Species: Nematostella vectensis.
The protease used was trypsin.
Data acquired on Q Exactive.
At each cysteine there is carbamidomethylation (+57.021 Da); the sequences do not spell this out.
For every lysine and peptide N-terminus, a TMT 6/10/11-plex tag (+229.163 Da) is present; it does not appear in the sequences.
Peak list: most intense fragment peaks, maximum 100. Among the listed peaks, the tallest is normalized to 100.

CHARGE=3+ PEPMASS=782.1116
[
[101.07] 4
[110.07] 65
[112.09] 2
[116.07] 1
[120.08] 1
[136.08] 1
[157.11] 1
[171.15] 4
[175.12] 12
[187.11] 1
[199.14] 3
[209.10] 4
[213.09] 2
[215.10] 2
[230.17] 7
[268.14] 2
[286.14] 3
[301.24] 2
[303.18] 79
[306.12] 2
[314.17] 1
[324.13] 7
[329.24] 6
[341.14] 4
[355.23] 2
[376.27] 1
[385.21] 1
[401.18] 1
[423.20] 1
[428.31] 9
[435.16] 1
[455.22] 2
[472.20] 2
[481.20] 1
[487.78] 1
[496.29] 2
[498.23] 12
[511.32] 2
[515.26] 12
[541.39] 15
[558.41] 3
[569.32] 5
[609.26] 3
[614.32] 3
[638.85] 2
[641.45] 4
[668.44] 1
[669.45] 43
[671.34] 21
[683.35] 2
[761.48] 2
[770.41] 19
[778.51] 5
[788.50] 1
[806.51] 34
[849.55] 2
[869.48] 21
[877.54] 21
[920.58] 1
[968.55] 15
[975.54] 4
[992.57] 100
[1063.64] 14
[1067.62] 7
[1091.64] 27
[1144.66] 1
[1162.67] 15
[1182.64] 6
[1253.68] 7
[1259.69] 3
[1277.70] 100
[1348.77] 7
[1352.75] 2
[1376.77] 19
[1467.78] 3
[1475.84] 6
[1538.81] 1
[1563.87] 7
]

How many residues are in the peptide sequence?
Residue count: 20.

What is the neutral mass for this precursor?
2343.313 Da, which is the difference m/z − 1.00728 multiplied by 3.

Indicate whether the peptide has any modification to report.
No.

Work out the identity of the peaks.
175.12 (y1 +R), 303.18 (y2 +Q), 515.26 (y4 +PD), 614.32 (y5 +V), 671.34 (y6 +G), 770.41 (y7 +V), 869.48 (y8 +V), 968.55 (y9 +V), 1067.62 (y10 +V), 1182.64 (y11 +D), 1253.68 (y12 +A), 1352.75 (y13 +V), 1467.78 (y14 +D), 1538.81 (y15 +A), 329.24 (b1 +V), 428.31 (b2 +V), 541.39 (b3 +L), 669.45 (b4 +Q), 806.51 (b5 +H), 877.54 (b6 +A), 992.57 (b7 +D), 1091.64 (b8 +V), 1162.67 (b9 +A), 1277.70 (b10 +D), 1376.77 (b11 +V), 1475.84 (b12 +V), 157.11 (y1-H2O), 401.18 (y3-NH3), 498.23 (y4-NH3), 788.50 (b5-H2O), 975.54 (b7-NH3), 487.78 (b7-H2O 2+), 1144.66 (b9-H2O), 1259.69 (b10-H2O), 301.24 (a1), 641.45 (a4), 778.51 (a5), 849.55 (a6), 1063.64 (a8), 1348.77 (a11), 171.15 (int. VV-CO), 187.11 (int. DV-CO), 199.14 (int. VV), 209.10 (int. HA), 213.09 (int. PD), 215.10 (int. DV), 286.14 (int. ADV), 314.17 (int. DVV), 324.13 (int. HAD), 341.14 (int. PDQ), 355.23 (int. VVVG), 385.21 (int. VADV), 423.20 (int. HADV), 101.07 (Q immonium), 110.07 (H immonium), 112.09 (R-NH3 immonium), 230.17 (cleaved tag)

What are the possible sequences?
VVLQHADVADVVVVGVPDQR
Confidence: confident

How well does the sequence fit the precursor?
Theoretical m/z = 782.1111, thus error = +0.7 ppm.

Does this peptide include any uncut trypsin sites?
Count: 0.

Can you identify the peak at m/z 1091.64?
The peak at m/z 1091.64 is the ion b8, which here means the first 8 residues (VVLQHADV), charge 1+.